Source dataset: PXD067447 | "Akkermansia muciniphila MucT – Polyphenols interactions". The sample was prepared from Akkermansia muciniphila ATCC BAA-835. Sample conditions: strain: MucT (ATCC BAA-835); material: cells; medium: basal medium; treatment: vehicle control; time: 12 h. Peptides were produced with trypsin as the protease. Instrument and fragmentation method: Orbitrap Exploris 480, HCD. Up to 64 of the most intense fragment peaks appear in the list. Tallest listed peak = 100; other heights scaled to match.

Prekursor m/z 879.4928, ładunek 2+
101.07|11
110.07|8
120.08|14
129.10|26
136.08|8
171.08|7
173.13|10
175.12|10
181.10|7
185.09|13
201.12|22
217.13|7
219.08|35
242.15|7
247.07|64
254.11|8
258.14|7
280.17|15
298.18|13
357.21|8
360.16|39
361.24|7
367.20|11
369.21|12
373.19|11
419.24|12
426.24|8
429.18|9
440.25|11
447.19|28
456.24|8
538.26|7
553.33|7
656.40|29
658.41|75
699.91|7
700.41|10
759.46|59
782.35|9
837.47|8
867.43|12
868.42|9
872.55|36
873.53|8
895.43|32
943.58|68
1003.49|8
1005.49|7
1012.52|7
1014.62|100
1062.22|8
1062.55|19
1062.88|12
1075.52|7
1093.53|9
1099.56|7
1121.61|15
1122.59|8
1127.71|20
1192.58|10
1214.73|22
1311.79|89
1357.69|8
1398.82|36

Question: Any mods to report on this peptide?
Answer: No, nothing to report.

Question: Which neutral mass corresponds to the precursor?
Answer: 1756.971 Da, found by subtracting 1.00728 from the m/z and multiplying the difference by 2.

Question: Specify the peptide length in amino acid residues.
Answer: Residue count: 17.

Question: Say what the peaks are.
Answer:
361.24 y3 +TLK
658.41 y6 +PSL
759.46 y7 +T
872.55 y8 +L
943.58 y9 +A
1014.62 y10 +A
1127.71 y11 +I
1214.73 y12 +S
1311.79 y13 +P
656.40 y13²⁺
1398.82 y14 +S
247.07 b2 +DM
360.16 b3 +I
447.19 b4 +S
129.10 y1-H2O
429.18 b4-H2O
868.42 b9-H2O
219.08 a2
173.13 int(IS-CO)
185.09 int(SP)
201.12 int(IS)
280.17 int(ISP-H2O)
298.18 int(ISP)
369.21 int(PSIA)

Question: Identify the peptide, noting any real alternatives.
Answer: DMISPSIAALTPSLTLK
Certainty: confident

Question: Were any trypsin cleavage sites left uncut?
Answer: Missed sites: 0.

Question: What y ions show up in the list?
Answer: y3, y6, y7, y8, y9, y10, y11, y12, y13 and y14.

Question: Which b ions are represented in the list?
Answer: b2, b3 and b4.

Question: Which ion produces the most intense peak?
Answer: At m/z 1014.62 the ion is y10, which denotes the last 10 residues (AALTPSLTLK), charge 1+.